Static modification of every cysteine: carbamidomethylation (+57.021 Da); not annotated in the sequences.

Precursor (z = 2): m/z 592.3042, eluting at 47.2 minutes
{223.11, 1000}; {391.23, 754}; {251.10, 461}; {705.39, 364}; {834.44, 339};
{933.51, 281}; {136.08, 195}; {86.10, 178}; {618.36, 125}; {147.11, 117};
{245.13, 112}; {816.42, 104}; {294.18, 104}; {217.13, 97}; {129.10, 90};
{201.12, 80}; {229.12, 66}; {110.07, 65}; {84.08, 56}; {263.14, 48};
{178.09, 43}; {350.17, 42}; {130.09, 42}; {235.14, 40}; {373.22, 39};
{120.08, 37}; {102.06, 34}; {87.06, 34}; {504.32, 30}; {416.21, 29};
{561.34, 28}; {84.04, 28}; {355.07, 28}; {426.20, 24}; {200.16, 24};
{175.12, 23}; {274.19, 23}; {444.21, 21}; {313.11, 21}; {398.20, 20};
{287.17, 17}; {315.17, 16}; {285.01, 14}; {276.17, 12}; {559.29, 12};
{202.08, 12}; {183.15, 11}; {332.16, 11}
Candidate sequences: {"SYVESGGLPFK": "99%"}
Mods: none | Chemical formula: C55H82N12O17 | Precursor mass error: +1.5 ppm | Observed mass: 1182.594 Da | Order taken from the database: S1-Y2
Explained peaks: 223.11 a2, 391.23 y3, 251.10 b2, 705.39 y7, 834.44 y8, 933.51 y9, 136.08 immonium Y, 86.10 immonium L/I, 618.36 y6, 147.11 y1, 245.13 internal PF, 816.42 y8-18, 294.18 y2, 217.13 internal PF-28, 129.10 y1-18, 201.12 internal VE-28, 229.12 internal VE, 84.08 immonium K-17, 263.14 internal YV, 350.17 b3, 130.09 y1-17, 235.14 internal YV-28, 373.22 y3-18, 120.08 immonium F, 102.06 immonium E, 504.32 y4, 561.34 y5, 84.04 immonium E-18, 315.17 internal SGGL, 276.17 y2-18, 202.08 internal SGG, 332.16 b3-18

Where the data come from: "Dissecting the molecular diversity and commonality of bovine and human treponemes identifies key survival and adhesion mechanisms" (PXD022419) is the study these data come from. Sample details: organism: Treponema phagedenis; material: cell pellet. Proteolysis was carried out with trypsin. Note that the instrument was Q Exactive.